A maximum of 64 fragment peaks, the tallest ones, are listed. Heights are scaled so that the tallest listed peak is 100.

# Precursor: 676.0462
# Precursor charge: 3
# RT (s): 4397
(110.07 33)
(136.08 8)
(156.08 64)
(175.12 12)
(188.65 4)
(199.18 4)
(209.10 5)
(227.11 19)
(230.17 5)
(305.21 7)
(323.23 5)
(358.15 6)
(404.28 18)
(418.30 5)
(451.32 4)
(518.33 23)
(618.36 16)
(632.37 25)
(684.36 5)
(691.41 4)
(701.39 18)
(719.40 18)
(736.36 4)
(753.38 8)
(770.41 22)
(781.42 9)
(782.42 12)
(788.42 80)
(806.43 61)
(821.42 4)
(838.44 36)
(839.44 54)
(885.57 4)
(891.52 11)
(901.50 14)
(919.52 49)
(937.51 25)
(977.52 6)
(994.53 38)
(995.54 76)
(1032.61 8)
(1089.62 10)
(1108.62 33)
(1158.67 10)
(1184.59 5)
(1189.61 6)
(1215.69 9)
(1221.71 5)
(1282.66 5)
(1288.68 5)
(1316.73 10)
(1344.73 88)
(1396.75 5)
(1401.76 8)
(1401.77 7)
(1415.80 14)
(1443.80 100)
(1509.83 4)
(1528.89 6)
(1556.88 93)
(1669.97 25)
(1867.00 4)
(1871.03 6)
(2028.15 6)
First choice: (tmtpro)-VNNSSLIGVGYTQTLR
Confidence in the match: very strong
Also possible: -
Modified residues: a TMTpro tag on the N-terminus; Elemental formula: C82[13C]7H149N23[15N]2O28; Monoisotopic mass: 2025.1179 Da; Precursor error: -0.6 ppm; Bond coverage: 13 of 15; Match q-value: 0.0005
Assigned peaks: b5-H2O at 788.42, b5 at 806.43, b6 at 919.52, y9 at 994.53, y7 at 838.44, y8 at 937.51, b3 at 632.37, b2 at 518.33, b1 at 404.28, b4 at 719.40, b4-H2O at 701.39, y5 at 618.36, b6-H2O at 901.50, y1 at 175.12, a6 at 891.52, b8 at 1089.62, y6 at 781.42, Imm-Y at 136.08, b7 at 1032.61, cleaved tag at 305.21, a4 at 691.41, b12 at 1509.83

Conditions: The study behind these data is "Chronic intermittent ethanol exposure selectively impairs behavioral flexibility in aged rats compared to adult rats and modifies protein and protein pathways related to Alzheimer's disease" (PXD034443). The analysed material came from Rattus norvegicus. Recorded for this sample: material: hippocampus; time: young adult (8 weeks old at start); tmt mix: ethanol gavage and water gavage rats; fraction: 10. Digest: trypsin. Mass spectrometer: Q Exactive HF.